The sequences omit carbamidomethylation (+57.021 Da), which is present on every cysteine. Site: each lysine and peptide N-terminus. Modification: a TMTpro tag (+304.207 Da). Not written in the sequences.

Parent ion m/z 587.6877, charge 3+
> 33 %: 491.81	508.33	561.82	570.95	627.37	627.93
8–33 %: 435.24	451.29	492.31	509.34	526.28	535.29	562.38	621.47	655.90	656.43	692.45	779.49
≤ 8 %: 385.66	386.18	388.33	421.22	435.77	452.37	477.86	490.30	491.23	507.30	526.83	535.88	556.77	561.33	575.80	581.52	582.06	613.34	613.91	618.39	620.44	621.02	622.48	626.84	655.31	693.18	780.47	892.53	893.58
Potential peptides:
- AAAHDVLSALGK (confidence 99%)
Mods: only the fixed ones | Formula: C66[13C]14H135N17[15N]4O22 | Mass error: -1.6 ppm | Intensity explained: 78% | Cleavages seen: 7 of 11 | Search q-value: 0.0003 | Residues the ladder does not order: A1-D5
Peak annotations:
385.66	b5(2+)
435.24	b6(2+)
451.29	y1
452.37	y1 13C
491.81	b7(2+)
508.33	y2
509.34	y2 13C
526.28	b8-18(2+)
535.29	b8(2+)
561.82	b9-18(2+)
570.95	b9(2+)
613.34	y9-18(2+)
621.47	y3
627.37	b10(2+)
655.90	b11(2+)
692.45	y4
779.49	y5
780.47	y5 13C
892.53	y6
893.58	y6 13C

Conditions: Sample origin: Streptomyces formicae. Peptides were produced with trypsin as the protease. The instrument was Orbitrap Eclipse, and the fragmentation method was CID. MS2 resolution: low (0.5 m/z tolerance).